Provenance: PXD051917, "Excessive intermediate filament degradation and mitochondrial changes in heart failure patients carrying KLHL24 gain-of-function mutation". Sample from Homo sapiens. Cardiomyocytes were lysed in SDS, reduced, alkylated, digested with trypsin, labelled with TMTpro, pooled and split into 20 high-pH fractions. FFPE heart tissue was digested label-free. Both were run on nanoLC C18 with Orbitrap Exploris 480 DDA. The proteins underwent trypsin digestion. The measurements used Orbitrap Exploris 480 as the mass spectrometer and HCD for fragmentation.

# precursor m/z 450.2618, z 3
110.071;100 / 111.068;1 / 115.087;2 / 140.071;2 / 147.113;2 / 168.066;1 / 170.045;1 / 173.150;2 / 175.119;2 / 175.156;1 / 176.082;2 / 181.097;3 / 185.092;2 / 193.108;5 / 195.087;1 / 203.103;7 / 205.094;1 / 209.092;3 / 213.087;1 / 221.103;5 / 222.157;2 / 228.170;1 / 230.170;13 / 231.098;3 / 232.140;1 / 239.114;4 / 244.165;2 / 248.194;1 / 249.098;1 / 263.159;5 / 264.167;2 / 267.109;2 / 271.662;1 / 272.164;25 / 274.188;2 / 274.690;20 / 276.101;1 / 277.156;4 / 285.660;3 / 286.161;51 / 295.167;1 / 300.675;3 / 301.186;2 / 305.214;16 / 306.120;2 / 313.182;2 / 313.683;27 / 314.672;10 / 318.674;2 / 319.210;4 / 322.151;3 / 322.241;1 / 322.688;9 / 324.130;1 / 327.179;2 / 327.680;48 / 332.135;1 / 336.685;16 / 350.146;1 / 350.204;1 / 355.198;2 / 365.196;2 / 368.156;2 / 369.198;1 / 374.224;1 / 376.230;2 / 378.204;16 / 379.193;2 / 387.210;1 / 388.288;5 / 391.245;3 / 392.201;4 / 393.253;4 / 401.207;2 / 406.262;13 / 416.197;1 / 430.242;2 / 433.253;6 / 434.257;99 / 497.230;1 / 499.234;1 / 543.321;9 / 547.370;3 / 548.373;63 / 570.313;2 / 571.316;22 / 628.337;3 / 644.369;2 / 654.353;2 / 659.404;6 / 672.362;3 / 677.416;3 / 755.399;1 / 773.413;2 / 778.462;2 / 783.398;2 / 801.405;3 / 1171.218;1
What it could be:
#1 [TMTpro]-TAVTELPSAR (85%)
Molecular formula: C52[13C]7H102N14[15N]2O19 | Error: -3.5 ppm | Explained intensity: 32% | Bonds covered: 6 of 9 | Protein match: Zinc finger MYM-type protein 6 (ZMYM6, O95789) | Protein positions: 612-621 | Measured neutral mass: 1347.764 Da
Interpreted peaks:
y1: 175.119
y5-H2O++: 263.159
y5++: 272.164
cleaved tag: 305.214
y6-H2O++: 327.680
y6++: 336.685
y7-H2O++: 378.204
y7++: 387.210
b1: 406.262
y4: 430.242
y5: 543.321
a3: 548.373
y6-H2O: 654.353
b4-H2O: 659.404
y6: 672.362
b4: 677.416
y7-H2O: 755.399
y7: 773.413